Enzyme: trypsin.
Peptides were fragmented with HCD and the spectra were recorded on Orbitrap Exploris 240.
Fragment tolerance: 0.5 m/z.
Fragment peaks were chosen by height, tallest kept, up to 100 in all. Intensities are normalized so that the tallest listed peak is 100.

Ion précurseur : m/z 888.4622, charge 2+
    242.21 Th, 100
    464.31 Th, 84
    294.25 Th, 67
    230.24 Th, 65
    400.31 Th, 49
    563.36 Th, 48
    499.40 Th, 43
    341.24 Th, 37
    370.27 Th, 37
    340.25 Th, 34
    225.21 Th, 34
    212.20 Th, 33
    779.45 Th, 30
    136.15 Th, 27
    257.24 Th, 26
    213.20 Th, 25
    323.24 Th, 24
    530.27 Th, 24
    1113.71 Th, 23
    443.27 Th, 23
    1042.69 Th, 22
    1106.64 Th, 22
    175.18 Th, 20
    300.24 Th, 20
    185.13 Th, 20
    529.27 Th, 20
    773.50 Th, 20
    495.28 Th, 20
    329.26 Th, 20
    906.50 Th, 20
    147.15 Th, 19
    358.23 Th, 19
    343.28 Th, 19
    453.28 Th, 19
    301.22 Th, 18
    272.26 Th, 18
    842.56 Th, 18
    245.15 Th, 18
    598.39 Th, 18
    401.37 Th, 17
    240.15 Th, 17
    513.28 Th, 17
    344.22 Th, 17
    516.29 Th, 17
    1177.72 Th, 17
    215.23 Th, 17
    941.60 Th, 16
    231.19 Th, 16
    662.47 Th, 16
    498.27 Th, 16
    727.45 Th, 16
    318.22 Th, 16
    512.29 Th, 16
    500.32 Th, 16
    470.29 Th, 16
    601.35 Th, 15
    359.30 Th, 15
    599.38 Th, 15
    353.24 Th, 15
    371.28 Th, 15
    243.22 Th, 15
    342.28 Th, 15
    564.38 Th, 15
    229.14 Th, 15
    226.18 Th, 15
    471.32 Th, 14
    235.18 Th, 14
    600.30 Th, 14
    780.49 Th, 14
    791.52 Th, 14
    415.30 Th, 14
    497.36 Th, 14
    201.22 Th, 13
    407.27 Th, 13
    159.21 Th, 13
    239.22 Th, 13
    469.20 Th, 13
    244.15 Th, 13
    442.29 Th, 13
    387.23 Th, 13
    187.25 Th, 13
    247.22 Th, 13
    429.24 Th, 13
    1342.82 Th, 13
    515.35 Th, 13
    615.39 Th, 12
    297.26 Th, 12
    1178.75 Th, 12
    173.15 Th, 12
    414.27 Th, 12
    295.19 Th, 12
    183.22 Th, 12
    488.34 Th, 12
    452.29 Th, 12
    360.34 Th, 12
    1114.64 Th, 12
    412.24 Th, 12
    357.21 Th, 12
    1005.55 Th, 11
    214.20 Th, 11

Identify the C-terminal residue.
That is lysine (K).

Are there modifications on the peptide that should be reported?
Yes, as follows: oxidation on M15.

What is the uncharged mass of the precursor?
1774.910 Da, obtained as 2 × (m/z − 1.00728).

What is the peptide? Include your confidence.
* LQQTQATVDEVVGIM[Oxidation]K (0.99)

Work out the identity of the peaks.
* 147.15 = y1
* 225.21 = b2-NH3
* 242.21 = b2
* 294.25 = y2
* 353.24 = b3-NH3
* 370.27 = b3
* 407.27 = y3
* 443.27 = a4
* 453.28 = b4-H2O
* 464.31 = y4
* 471.32 = b4
* 563.36 = y5
* 564.38 = y5 iso1
* 599.38 = b5
* 662.47 = y6
* 773.50 = y7-H2O
* 791.52 = y7
* 906.50 = y8
* 1005.55 = y9
* 1106.64 = y10
* 1177.72 = y11
* 1178.75 = y11 iso1

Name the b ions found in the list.
b2, b3, b4 and b5.

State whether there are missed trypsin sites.
None present.